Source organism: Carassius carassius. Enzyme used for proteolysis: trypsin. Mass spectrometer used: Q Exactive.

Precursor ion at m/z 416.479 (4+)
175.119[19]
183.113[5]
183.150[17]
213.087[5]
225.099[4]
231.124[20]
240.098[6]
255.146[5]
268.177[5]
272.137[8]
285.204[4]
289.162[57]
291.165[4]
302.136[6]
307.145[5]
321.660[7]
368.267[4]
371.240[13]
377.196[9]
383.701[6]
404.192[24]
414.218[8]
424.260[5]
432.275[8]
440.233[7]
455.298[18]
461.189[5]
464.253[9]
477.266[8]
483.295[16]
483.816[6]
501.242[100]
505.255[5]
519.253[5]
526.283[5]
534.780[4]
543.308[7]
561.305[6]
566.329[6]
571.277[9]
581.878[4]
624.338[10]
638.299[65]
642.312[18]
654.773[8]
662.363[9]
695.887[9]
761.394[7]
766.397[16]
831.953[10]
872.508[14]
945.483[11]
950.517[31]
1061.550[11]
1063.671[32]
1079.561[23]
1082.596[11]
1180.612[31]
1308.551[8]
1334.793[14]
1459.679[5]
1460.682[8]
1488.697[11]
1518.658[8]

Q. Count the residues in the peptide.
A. 15 residues.

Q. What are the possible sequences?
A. SGKPITEALKHPDNR (confident, 99%)

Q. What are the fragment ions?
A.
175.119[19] [y1]
183.113[5] [?]
183.150[17] [?]
213.087[5] [internal PD]
225.099[4] [?]
231.124[20] [?]
240.098[6] [?]
255.146[5] [b3-H2O]
268.177[5] [?]
272.137[8] [y2-NH3]
285.204[4] [?]
289.162[57] [y2]
291.165[4] [?]
302.136[6] [internal TEA]
307.145[5] [?]
321.660[7] [?]
368.267[4] [?]
371.240[13] [?]
377.196[9] [?]
383.701[6] [y6(2+)]
404.192[24] [y3]
414.218[8] [?]
424.260[5] [?]
432.275[8] [?]
440.233[7] [?]
455.298[18] [a5]
461.189[5] [?]
464.253[9] [y12(3+)]
477.266[8] [?]
483.295[16] [b5]
483.816[6] [?]
501.242[100] [y4]
505.255[5] [?]
519.253[5] [?]
526.283[5] [?]
534.780[4] [?]
543.308[7] [?]
561.305[6] [?]
566.329[6] [b6-H2O]
571.277[9] [?]
581.878[4] [?]
624.338[10] [?]
638.299[65] [y5]
642.312[18] [?]
654.773[8] [?]
662.363[9] [?]
695.887[9] [?]
761.394[7] [?]
766.397[16] [y6]
831.953[10] [precursor(2+)]
872.508[14] [?]
945.483[11] [?]
950.517[31] [y8]
1061.550[11] [y9-H2O]
1063.671[32] [?]
1079.561[23] [y9]
1082.596[11] [?]
1180.612[31] [y10]
1308.551[8] [?]
1334.793[14] [?]
1459.679[5] [?]
1460.682[8] [?]
1488.697[11] [?]
1518.658[8] [?]

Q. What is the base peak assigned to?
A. The signal at m/z 501.242 corresponds to y4, namely the last 4 residues (PDNR), charge 1+.

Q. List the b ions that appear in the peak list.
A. b5.